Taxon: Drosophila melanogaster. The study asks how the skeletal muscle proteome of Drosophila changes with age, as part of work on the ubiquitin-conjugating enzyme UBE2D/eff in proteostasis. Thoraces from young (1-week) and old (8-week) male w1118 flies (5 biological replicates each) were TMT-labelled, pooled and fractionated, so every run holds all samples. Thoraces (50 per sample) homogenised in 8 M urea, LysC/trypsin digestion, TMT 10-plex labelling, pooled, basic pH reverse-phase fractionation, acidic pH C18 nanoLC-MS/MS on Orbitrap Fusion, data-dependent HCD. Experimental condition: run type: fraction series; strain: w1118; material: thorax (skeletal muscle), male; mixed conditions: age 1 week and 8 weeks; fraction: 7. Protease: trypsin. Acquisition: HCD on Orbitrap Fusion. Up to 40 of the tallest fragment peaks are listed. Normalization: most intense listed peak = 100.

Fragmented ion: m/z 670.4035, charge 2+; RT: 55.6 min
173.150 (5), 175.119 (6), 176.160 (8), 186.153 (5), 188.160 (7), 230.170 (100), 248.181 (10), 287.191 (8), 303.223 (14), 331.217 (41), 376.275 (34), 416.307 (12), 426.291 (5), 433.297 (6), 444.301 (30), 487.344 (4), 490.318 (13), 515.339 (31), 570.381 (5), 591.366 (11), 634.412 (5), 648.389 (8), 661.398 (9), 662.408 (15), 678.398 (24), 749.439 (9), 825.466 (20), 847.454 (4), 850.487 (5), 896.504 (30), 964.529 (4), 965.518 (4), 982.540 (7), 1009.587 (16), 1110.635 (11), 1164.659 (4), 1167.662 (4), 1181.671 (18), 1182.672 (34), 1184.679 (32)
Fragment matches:
y1 +K(tmt): 376.28
y2 +N: 490.32
y3 +T: 591.37
y4 +S: 678.40
y5 +F: 825.47
y6 +A: 896.50
y7 +I: 1009.59
b1 +(tmt)-T: 331.22
b2 +I: 444.30
b3 +A: 515.34
b4 +F: 662.41
b5 +S: 749.44
b6 +T: 850.49
b7 +N: 964.53
b2-H2O: 426.29
a1: 303.22
a2: 416.31
a3: 487.34
a4: 634.41
precursor-H2O(2+): 661.40
tag ion: 230.17
Candidate: (tmt)-TIAFSTNK(tmt)
Match confidence: 99%
Competing matches: none close
Chemical formula: C55[13C]8H104N12[15N]2O17 | Calculated monoisotopic mass: 1338.7913 Da | Mass error: +0.9 ppm | Cleavages seen: 7 of 7 | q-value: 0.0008 | Taxon: Drosophila melanogaster | Precursor neutral mass: 1338.792 Da | Order not shown by the fragments: none